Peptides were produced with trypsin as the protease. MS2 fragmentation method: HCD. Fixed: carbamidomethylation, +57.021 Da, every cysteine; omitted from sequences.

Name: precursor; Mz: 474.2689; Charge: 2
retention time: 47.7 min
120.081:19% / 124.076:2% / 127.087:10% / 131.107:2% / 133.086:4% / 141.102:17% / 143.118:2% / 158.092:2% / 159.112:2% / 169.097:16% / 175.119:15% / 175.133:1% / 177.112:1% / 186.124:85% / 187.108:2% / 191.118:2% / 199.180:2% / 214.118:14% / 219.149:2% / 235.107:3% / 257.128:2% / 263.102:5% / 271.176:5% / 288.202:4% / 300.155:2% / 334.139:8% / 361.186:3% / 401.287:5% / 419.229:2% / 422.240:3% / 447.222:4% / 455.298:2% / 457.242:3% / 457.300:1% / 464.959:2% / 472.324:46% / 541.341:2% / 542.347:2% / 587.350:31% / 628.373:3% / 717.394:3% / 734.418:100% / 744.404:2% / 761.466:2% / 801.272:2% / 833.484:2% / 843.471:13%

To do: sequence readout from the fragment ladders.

The neutral mass is 946.523 Da for the 2+ precursor at m/z 474.2689.

Starting from water plus a proton (19.018), the y series reads from the C-terminus:
y1 175.119: +156.101 = R
y2 288.202: +113.083 = L/I
y3 401.287: +113.085 = L/I
y4 472.324: +71.037 = A
y5 587.350: +115.026 = perhaps D
y6 734.418: +147.068 = F
y7 833.484: +99.066 = V
The last y ion falls 114.05 short of MH+, which corresponds to N

b ions: N-terminus first, starting mass one proton (1.007):
b2 214.118: +213.111 = a gap consistent with G + R, or N + V
b3 361.186: +147.068 = F

The steps fix NVF<115.026>ALLR, where a mass stands for residues that they leave open. Each L may be isoleucine.

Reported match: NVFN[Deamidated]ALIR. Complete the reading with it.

115.026: N[Deamidated], 115.027 by calculation
Total: 946.524 Da calculated, 946.523 Da from the precursor.

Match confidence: 99%
Annotated peaks: y(6) = 734.418 | a(2) = 186.124 | y(4) = 472.324 | y(5) = 587.350 | imm. F = 120.081 | y(1) = 175.119 | b(2) = 214.118 | FN[Deamidated]A internal = 334.139 | FN[Deamidated] internal = 263.102 | y(2)-NH3 = 271.176 | y(3) = 401.287 | y(2) = 288.202 | FN[Deamidated]AL internal = 447.222 | b(3) = 361.186 | FN[Deamidated]-CO internal = 235.107 | y(6)-NH3 = 717.394 | N[Deamidated]AL internal = 300.155 | y(1)-NH3 = 158.092 | y(4)-NH3 = 455.298 | y(7) = 833.484